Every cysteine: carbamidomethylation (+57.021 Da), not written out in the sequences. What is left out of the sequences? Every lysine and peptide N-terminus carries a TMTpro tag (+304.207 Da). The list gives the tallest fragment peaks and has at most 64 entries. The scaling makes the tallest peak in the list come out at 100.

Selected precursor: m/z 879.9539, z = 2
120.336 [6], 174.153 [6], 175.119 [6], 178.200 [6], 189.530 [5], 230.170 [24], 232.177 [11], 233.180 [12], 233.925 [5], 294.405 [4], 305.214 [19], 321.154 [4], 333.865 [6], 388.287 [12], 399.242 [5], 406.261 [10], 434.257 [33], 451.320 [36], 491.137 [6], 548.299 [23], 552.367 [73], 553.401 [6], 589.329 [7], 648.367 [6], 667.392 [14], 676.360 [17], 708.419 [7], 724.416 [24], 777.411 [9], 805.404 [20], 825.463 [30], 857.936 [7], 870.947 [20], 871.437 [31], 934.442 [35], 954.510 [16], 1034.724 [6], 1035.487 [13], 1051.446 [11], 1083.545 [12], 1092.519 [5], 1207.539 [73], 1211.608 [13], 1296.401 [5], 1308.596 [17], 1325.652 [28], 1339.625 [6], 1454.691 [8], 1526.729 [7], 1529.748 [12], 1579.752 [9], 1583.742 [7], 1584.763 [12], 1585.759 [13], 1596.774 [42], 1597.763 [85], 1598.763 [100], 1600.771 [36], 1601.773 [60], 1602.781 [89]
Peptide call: ENQEETGN(deam)TK
Probability correct: 99%
Calculated mass: 1757.8929 Da
Precursor error: +0.2 ppm
Intensity explained: 47%
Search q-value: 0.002
Protein: Ermin (Ermn, Q5EBJ4)
Location: 56-65
Species: Mus musculus
Observed mass: 1757.893 Da
Residues the ladder does not order: none
Fragment ions:
451.320 y1
552.367 y2
667.392 y3
724.416 y4
825.463 y5
954.510 y6
1083.545 y7
1211.608 y8
1325.652 y9
434.257 b1
548.299 b2
676.360 b3
805.404 b4
934.442 b5
1035.487 b6
1092.519 b7
1207.539 b8
1308.596 b9
406.261 a1
648.367 a3
777.411 a4
870.947 prec-H2O^2+
871.437 prec-NH3^2+
305.214 intact tag

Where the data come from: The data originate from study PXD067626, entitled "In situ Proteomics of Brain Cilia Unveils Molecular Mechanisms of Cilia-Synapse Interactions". The sample was prepared from Mus musculus. Recorded for this sample: extract: streptavidin-enriched biotinylated proteins; fraction: fraction 1. The protease here was trypsin. Spectra were acquired by HCD fragmentation.